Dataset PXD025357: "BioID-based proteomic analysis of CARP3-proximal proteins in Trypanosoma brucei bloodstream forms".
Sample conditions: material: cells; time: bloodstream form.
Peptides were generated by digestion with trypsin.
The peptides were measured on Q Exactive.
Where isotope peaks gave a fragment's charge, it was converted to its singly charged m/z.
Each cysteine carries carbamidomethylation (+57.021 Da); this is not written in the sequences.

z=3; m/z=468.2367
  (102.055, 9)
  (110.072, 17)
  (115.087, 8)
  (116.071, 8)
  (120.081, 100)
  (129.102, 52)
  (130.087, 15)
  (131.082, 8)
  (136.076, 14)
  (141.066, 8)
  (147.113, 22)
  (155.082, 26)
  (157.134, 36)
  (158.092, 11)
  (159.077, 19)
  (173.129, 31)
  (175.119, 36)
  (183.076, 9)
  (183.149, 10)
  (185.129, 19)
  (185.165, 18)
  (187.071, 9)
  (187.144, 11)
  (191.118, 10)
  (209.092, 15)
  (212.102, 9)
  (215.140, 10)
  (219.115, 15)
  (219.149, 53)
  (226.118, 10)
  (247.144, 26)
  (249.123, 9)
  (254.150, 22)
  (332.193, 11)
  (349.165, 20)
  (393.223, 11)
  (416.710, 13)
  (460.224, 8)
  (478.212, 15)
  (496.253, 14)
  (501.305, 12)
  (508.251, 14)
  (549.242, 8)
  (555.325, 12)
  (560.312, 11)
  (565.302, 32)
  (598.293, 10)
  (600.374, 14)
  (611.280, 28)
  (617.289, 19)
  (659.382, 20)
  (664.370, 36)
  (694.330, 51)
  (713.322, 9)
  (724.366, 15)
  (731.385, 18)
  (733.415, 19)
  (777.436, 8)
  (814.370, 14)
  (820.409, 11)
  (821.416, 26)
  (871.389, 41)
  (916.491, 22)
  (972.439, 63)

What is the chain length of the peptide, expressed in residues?
13 residues in total.

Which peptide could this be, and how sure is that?
- VFALTGTDEHGQK - firm

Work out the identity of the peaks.
y1+ at 147.113; y3+ at 332.193; y5+ at 598.293; y6+ at 713.322; y7+ at 814.370; y8+ at 871.389; y9+ at 972.439; b2+ at 247.144; y1-H2O+ at 129.102; y1-NH3+ at 130.087; y9-NH3++ at 478.212; a2+ at 219.149; Imm-E at 102.055; Imm-H at 110.072; Imm-F at 120.081